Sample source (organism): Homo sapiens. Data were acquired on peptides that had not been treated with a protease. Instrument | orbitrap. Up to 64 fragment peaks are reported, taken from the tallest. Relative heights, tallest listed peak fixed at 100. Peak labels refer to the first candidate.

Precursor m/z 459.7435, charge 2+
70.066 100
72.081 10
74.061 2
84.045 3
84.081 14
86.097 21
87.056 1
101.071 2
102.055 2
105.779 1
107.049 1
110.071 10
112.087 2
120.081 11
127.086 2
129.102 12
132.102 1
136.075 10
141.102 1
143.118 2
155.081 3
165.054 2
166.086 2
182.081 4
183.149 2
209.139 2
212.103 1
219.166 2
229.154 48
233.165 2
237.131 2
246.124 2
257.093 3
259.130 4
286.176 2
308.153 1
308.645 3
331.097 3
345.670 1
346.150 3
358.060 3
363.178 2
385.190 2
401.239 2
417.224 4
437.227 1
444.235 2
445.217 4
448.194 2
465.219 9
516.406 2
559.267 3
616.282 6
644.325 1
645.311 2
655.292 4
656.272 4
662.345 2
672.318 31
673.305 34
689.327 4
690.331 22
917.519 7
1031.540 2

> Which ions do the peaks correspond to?
70.066 -> Imm-P; 72.081 -> Imm-V; 84.045 -> Imm-Q-NH3; 86.097 -> Imm-L/I; 87.056 -> Imm-N; 101.071 -> a1+; 110.071 -> Imm-H; 127.086 -> GP-CO internal; 132.102 -> y1+; 155.081 -> GP internal; 212.103 -> GGP internal; 229.154 -> y2+; 286.176 -> y3+; 308.153 -> b6-H2O++; 308.645 -> b6-NH3++; 345.670 -> b7++; 346.150 -> b3-NH3+; 363.178 -> b3+; 385.190 -> b8-H2O++; 444.235 -> b4-H2O+; 445.217 -> b4-NH3+; 559.267 -> b5-NH3+; 616.282 -> b6-NH3+; 672.318 -> b7-H2O+; 673.305 -> b7-NH3+; 690.331 -> b7+

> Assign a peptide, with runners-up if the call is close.
QPHVNGGPL
Estimated probability: 0.99

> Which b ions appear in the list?
b3 and b7.

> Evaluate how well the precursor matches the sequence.
Theoretical m/z = 459.7432, thus error = +0.6 ppm.

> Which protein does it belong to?
Abl interactor 1 (ABI1, Q8IZP0), residues 346 to 354.